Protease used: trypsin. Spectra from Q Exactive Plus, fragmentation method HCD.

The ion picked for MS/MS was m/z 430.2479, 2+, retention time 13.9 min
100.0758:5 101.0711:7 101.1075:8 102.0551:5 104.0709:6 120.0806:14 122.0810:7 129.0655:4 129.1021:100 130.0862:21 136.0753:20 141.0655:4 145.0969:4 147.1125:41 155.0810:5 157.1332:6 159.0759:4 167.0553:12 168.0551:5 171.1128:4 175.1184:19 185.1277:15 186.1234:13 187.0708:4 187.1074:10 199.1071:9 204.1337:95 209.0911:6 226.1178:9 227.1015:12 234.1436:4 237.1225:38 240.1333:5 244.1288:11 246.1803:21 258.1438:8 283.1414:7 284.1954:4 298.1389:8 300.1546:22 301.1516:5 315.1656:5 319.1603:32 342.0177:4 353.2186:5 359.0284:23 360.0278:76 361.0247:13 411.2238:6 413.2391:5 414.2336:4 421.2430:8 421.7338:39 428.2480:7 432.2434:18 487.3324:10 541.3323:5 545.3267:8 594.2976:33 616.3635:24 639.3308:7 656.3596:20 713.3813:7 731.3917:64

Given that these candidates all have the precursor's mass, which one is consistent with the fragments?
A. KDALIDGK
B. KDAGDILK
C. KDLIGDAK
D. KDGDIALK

Answer: A
b and y ion matches: 13 for A, 7 for B, 5 for C and 6 for D.

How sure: very strong, 99%
Peak annotations: 129.1021 (y1-H2O), 204.1337 (y2), 731.3917 (y7), 147.1125 (y1), 421.7338 (prec-NH3^2), 319.1603 (y3), 616.3635 (y6), 300.1546 (internal DAL), 130.0862 (y1-NH3), 656.3596 (b6), 432.2434 (y4), 185.1277 (internal AL), 186.1234 (y2-H2O), 227.1015 (b2-NH3), 244.1288 (b2), 187.1074 (y2-NH3), 226.1178 (b2-H2O), 101.1075 (a1), 421.2430 (prec-H2O^2), 545.3267 (y5), 298.1389 (b3-NH3), 428.2480 (b4), 639.3308 (b6-NH3), 713.3813 (b7), 411.2238 (b4-NH3), 157.1332 (internal AL-CO), 315.1656 (b3), 301.1516 (y3-H2O), 413.2391 (internal DALI), 541.3323 (b5), 159.0759 (internal DA-CO), 187.0708 (internal DA), 414.2336 (y4-H2O)